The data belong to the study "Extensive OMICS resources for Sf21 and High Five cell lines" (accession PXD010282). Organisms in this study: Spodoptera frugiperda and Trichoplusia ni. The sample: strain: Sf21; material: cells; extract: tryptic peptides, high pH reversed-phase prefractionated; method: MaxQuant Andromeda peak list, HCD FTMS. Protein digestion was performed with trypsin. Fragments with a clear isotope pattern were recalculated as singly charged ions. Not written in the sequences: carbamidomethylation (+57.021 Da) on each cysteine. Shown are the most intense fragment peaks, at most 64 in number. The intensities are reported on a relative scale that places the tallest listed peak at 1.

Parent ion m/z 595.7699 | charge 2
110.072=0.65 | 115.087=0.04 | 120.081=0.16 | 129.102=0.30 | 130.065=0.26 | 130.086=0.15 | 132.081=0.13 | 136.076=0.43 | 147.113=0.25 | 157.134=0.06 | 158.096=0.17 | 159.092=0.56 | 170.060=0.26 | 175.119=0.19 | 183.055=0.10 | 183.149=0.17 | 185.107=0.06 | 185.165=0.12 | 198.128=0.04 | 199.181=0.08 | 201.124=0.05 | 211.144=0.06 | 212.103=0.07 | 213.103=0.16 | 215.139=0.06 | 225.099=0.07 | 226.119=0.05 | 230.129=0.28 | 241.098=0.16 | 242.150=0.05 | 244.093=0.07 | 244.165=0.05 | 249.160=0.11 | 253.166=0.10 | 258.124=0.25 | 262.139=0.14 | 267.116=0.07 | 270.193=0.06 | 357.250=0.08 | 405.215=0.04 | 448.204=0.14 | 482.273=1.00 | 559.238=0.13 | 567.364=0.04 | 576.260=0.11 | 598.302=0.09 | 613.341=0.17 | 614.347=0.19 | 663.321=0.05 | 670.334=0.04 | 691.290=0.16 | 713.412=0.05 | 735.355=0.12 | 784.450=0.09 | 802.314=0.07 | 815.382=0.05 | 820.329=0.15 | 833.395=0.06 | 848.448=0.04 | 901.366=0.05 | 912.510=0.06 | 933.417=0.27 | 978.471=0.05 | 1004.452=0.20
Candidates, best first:
1. WALEDQGEDK, 0.99
PTMs: none
Formula: C51H75N13O20
Calculated mass: 1189.5251 Da
Precursor error: +0.1 ppm
Bond coverage: 8 of 9
Order not fixed by the main ion series: G7-E8
Fragment matches:
129.102 y1-H2O+
130.086 y1-NH3+
147.113 y1+
159.092 immonium W
230.129 a2+
258.124 b2+
262.139 y2+
448.204 y4+
559.238 y5-NH3+
576.260 y5+
691.290 y6+
802.314 y7-H2O+
820.329 y7+
933.417 y8+
1004.452 y9+